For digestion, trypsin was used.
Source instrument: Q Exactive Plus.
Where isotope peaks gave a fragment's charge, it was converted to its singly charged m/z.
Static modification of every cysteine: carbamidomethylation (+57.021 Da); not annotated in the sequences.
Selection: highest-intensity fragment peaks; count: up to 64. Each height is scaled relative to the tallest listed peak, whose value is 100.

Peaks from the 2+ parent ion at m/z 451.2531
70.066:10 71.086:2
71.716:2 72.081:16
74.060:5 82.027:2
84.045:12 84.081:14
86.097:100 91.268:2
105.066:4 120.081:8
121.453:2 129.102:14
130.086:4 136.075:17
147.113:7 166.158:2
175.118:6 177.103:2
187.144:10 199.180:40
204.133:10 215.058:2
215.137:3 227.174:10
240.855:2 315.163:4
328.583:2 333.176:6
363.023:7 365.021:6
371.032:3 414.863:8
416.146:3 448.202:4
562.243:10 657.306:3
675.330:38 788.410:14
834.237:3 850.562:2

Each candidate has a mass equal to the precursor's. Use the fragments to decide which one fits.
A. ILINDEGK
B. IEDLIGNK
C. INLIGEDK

A, peptide ILINDEGK. Matched fragment ions of the b and y series: 8 for A, 2 for B and 3 for C.

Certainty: 99%
Identified fragments: 147.113 y1; 204.133 y2; 333.176 y3; 448.202 y4; 562.243 y5; 675.330 y6; 788.410 y7; 227.174 b2; 129.102 y1-H2O; 130.086 y1-NH3; 315.163 y3-H2O; 199.180 a2; 84.045 imm E-H2O; 84.081 imm K-NH3; 86.097 imm L/I